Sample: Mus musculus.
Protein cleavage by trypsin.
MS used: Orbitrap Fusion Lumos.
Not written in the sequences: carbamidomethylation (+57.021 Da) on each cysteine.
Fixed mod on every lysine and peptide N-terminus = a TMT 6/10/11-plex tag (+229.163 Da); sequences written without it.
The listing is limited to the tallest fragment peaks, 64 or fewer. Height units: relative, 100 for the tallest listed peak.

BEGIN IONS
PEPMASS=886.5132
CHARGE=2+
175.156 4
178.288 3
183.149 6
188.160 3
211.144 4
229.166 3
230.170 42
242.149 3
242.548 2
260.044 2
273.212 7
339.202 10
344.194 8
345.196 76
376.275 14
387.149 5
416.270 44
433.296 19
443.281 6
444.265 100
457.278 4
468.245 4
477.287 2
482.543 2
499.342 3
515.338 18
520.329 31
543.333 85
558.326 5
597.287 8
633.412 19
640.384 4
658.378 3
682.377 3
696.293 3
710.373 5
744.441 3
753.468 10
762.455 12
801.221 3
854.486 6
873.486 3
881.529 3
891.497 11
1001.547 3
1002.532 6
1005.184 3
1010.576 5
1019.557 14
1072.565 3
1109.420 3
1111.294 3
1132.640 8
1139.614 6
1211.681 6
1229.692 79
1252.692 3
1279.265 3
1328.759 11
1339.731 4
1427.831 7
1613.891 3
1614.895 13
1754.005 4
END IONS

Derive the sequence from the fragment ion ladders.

The precursor ion (m/z 886.5132, charge 2+) has a neutral mass of 1771.012 Da.

From the C-terminus, the y series, with water plus one proton (19.018) as its origin:
y1 376.275: +357.257 = K(+229.16)
y2 433.296: +57.021 = G
y3 520.329: +87.033 = S
y4 633.412: +113.083 = L/I
y5 762.455: +129.043 = E
y6 891.497: +129.042 = E
y7 1019.557: +128.060 = Q
y8 1132.640: +113.083 = L/I
y9 1229.692: +97.052 = P
y10 1328.759: +99.067 = V
y11 1427.831: +99.072 = V
Difference between MH+ and the last y ion: 344.19 = D with the terminal +229.16

b ladder, read from the N-terminal end, beginning with a proton (1.007):
b1 345.196: +344.189 = D with the terminal +229.16
b2 444.265: +99.069 = V
b3 543.333: +99.068 = V
b4 640.384: +97.051 = P
b5 753.468: +113.084 = L/I
b6 881.529: +128.061 = Q
b7 1010.576: +129.047 = E
b8 1139.614: +129.038 = E
b9 1252.692: +113.078 = L/I
b10 1339.731: +87.039 = S
MH+ - H2O - last b ion: 414.28 = perhaps G + K(+229.16) (order unknown)

The peptide DVVPLQEELSGK is the match, with a theoretical mass of 1771.013 Da. These steps cannot tell L from I.

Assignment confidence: 99%
Fragment matches: 376.28: y1; 433.30: y2; 520.33: y3; 633.41: y4; 762.46: y5; 891.50: y6; 1019.56: y7; 1132.64: y8; 1229.69: y9; 1328.76: y10; 1427.83: y11; 345.20: b1; 444.27: b2; 543.33: b3; 640.38: b4; 753.47: b5; 881.53: b6; 1010.58: b7; 1139.61: b8; 1252.69: b9; 1339.73: b10; 744.44: y5-H2O; 873.49: y6-H2O; 1001.55: y7-H2O; 1002.53: y7-NH3; 1211.68: y9-H2O; 416.27: a2; 515.34: a3; 183.15: int. PL-CO; 211.14: int. PL; 242.15: int. LQ; 339.20: int. PLQ; 387.15: int. QEE; 468.25: int. PLQE; 597.29: int. PLQEE; 710.37: int. PLQEEL; 230.17: cleaved tag